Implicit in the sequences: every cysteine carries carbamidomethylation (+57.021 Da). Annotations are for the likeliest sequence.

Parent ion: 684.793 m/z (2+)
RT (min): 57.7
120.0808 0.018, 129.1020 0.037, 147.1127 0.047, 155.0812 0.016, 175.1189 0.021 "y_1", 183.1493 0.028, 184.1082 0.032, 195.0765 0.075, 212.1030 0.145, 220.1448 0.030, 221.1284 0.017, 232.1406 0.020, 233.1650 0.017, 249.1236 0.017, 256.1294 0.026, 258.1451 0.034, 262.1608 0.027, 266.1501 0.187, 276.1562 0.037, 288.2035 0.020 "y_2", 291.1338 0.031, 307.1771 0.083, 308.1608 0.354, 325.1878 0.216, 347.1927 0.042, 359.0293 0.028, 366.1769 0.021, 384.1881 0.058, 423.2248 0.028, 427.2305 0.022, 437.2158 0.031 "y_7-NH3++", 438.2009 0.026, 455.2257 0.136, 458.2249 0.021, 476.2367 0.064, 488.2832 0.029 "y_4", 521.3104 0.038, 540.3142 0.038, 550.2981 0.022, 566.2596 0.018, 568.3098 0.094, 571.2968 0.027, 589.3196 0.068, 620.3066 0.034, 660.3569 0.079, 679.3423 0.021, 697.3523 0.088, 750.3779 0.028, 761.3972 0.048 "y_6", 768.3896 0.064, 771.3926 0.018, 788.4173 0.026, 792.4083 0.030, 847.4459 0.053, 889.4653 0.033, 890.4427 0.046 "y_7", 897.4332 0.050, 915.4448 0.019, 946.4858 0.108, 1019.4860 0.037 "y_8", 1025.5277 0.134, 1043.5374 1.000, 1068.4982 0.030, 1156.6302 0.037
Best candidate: SDM[Oxidation]EECIAELR
Certainty: probable, 90%
Modifications: oxidation on M3; Chemical formula: C53H89N15O23S2; Bond coverage: 6 of 10; Measured neutral mass: 1367.571 Da; Order not shown by the fragments: S1-M3, C6-I7, A8-E9
Looks chimeric with: NPLPGTQAIEAEK/2 at m/z 684.36, with 147.1127 y_1, 212.1030 b_2, 276.1562 y_2, 325.1878 b_3, 347.1927 y_3, 476.2367 y_4, 589.3196 y_5, 660.3569 y_6, 788.4173 y_7, 889.4653 y_8, 946.4858 y_9, 1043.5374 y_10, 1156.6302 y_11

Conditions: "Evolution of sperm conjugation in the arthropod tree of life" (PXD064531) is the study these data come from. Recorded for this sample: organism: Cuerna striata; material: spermatostyles (pooled from several males); extract: SDS-PAGE gel slice, in-gel tryptic digest; fraction: gel slice 4. Digestion was done with trypsin. The instrument in this experiment was Orbitrap Fusion Lumos.